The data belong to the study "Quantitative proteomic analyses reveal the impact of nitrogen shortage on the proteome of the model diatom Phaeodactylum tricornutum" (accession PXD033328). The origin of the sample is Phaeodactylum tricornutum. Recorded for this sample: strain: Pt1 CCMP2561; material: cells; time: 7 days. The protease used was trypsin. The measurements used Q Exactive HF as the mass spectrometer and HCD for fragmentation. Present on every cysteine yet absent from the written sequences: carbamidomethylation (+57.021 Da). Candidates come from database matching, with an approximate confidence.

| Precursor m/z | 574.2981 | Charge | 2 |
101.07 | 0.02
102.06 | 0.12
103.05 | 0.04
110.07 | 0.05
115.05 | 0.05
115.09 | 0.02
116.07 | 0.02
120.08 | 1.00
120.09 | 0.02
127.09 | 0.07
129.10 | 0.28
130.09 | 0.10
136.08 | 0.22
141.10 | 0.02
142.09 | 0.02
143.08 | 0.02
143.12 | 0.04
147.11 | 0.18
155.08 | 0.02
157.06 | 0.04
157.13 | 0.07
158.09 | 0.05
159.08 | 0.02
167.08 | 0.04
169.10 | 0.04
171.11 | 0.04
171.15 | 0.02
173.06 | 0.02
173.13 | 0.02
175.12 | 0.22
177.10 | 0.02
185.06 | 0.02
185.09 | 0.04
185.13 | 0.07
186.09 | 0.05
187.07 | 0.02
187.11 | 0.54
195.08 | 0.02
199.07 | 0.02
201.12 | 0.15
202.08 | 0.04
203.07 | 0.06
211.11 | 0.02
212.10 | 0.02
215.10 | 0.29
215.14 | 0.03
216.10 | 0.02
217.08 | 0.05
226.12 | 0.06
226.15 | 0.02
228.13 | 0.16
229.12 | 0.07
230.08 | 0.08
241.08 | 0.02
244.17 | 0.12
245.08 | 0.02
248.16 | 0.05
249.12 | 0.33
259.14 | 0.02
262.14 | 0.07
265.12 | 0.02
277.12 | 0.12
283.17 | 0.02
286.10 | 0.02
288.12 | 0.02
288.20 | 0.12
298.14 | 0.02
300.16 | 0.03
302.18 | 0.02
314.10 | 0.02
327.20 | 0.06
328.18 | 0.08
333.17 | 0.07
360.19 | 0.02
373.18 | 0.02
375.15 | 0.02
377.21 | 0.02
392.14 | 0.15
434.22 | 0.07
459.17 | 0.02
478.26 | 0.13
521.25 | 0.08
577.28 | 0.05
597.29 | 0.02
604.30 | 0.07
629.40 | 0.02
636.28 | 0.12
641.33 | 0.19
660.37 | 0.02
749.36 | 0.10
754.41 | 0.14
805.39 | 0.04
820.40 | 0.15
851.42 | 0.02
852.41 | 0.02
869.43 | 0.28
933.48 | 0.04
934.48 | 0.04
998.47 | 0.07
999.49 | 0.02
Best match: DVLAIDSTADK
Reliability: 0.99
Close rivals: -
Modifications: none; Theoretical neutral mass: 1146.5768 Da; Share of listed intensity explained: 29%; Cleavages seen: 9 of 10; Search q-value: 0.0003; Species: Phaeodactylum tricornutum; Observed mass: 1146.582 Da
Identified fragments: 129.10 -> y1-H2O | 130.09 -> y1-NH3 | 147.11 -> y1 | 187.11 -> a2 | 215.10 -> b2 | 262.14 -> y2 | 288.12 -> int(TAD) | 300.16 -> int(AID) | 328.18 -> b3 | 333.17 -> y3 | 375.15 -> int(DSTA) | 434.22 -> y4 | 521.25 -> y5 | 636.28 -> y6 | 749.36 -> y7 | 820.40 -> y8 | 933.48 -> y9 | 934.48 -> y9 13C